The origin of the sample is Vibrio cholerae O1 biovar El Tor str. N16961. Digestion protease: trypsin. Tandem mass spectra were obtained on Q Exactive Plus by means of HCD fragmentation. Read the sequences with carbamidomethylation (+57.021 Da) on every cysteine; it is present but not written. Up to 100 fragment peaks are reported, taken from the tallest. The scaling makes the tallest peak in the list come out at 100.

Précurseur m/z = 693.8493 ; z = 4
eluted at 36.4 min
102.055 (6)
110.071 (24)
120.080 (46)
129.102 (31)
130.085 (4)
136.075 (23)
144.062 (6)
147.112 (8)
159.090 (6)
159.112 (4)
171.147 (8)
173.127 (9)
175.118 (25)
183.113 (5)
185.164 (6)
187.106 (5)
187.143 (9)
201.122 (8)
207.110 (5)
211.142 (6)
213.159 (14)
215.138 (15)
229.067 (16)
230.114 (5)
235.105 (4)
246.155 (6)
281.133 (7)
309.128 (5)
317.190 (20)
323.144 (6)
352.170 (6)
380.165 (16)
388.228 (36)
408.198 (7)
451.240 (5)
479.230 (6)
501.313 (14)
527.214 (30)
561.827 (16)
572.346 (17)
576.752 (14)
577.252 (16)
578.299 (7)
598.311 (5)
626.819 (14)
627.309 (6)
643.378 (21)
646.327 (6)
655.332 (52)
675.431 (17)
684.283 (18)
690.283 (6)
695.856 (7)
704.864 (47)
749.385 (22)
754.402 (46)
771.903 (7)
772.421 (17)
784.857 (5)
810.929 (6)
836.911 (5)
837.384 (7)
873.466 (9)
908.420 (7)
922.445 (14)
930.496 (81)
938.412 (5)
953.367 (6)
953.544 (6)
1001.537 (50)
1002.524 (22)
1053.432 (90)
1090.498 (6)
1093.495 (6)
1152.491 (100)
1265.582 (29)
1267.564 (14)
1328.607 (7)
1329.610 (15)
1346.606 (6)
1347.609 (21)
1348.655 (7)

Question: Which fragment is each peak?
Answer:
y(1)	175.118
y(2)	246.155
y(3)	317.190
y(4)	388.228
y(5)	501.313
y(6)	572.346
y(7)	643.378
y(8)	772.421
y(9)	873.466
y(10)	930.496
y(11)	1001.537
y(13)^2	598.311
y(14)^2	626.819
y(15)^2	655.332
y(16)^2	704.864
y(17)^2	754.402
y(18)^2	810.929
b(4)^2	281.133
b(5)	690.283
b(7)	938.412
b(8)	1053.432
b(8)^2	527.214
b(9)	1152.491
b(9)^2	576.752
b(10)	1265.582
y(15)-H2O^2	646.327
y(16)-H2O^2	695.856
internal-VI-CO	185.164
internal-VI	213.159
internal-AGT	230.114
internal-GGGH	309.128
internal-GGHA	323.144
Imm-E	102.055
Imm-H	110.071
Imm-F	120.080
Imm-Y	136.075
b(9)^2 13C	577.252

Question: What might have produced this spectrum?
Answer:
#1 M(ox)LYHETFDVIVVGGGHAGTEAALAAAR (0.99)

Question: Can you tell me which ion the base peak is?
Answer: m/z 1152.491 is assigned as b(9), that is, the first 9 residues (MLYHETFDV), charge 1+.

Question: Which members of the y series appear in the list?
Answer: y1, y2, y3, y4, y5, y6, y7, y8, y9, y10, y11, y13, y14, y15, y16, y17 and y18.